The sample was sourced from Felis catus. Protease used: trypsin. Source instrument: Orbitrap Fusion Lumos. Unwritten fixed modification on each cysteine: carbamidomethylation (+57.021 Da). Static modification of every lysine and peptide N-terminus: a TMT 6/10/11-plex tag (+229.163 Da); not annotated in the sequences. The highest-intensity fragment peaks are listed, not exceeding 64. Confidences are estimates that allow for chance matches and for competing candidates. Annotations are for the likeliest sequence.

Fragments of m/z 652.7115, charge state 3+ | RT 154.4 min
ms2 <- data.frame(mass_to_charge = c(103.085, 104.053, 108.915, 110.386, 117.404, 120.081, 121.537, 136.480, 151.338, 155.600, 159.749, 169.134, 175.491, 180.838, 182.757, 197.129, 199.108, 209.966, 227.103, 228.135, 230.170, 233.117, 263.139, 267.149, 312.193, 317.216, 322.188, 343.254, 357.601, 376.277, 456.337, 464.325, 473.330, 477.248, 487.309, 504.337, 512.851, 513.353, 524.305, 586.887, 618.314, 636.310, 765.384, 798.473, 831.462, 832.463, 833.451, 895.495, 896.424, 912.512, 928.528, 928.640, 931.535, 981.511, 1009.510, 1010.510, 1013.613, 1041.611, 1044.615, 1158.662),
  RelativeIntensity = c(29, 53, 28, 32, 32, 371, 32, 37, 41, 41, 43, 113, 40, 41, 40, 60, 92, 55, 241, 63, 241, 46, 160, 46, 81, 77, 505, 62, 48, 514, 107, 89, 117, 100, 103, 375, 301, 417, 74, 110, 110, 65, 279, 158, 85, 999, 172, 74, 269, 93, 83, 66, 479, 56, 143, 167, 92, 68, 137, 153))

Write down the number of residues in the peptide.
Residue count: 13.

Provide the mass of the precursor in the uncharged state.
Applying (m/z − 1.00728) × 3 yields 1955.113 Da.

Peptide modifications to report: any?
Negative.

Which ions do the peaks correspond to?
b6+ = 832.463, y1+ = 376.277, b7+ = 931.535, y2+ = 504.337, immonium F = 120.081, tag ion = 230.170, y4+ = 798.473, b9+ = 1158.662, b8+ = 1044.615, b2+ = 456.337, y2-NH3+ = 487.309, y5+ = 912.512, y5-NH3+ = 895.495, int LN = 228.135, b1+ = 343.254

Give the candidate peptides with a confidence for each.
LLSSSDVLNFFQK (confidence 99%)

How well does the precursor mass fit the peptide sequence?
The theoretical value, m/z 652.7117, yields a relative error of -0.4 ppm.

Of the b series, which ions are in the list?
b1, b2, b6, b7, b8 and b9.